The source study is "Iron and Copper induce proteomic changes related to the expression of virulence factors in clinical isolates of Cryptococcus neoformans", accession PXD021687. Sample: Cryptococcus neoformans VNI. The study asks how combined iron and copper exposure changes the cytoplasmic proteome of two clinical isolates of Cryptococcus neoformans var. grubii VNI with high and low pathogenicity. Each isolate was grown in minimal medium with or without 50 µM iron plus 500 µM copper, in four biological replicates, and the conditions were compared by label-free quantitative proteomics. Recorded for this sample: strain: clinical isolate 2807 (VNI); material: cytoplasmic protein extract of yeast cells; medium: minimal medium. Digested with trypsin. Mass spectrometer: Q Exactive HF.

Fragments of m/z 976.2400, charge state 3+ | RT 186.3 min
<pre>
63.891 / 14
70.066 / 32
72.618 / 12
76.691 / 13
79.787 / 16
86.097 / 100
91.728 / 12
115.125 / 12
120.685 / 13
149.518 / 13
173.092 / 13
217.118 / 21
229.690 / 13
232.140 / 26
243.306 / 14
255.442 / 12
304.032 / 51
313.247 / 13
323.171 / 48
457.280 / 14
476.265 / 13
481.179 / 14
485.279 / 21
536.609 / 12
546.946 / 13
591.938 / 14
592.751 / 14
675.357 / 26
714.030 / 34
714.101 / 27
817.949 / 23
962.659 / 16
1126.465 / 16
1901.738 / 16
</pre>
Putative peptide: LLATVLQMPVIIPPQPSAAVVLGAAMLGR (0.60); else other (0.40)
Measured neutral mass: 2925.698 Da
Explained peaks: 70.066 -> imm P; 86.097 -> imm L/I; 232.140 -> y2+; 323.171 -> int. PPQ; 476.265 -> y4+; 485.279 -> y10-NH3++; 675.357 -> y7+; 817.949 -> y17++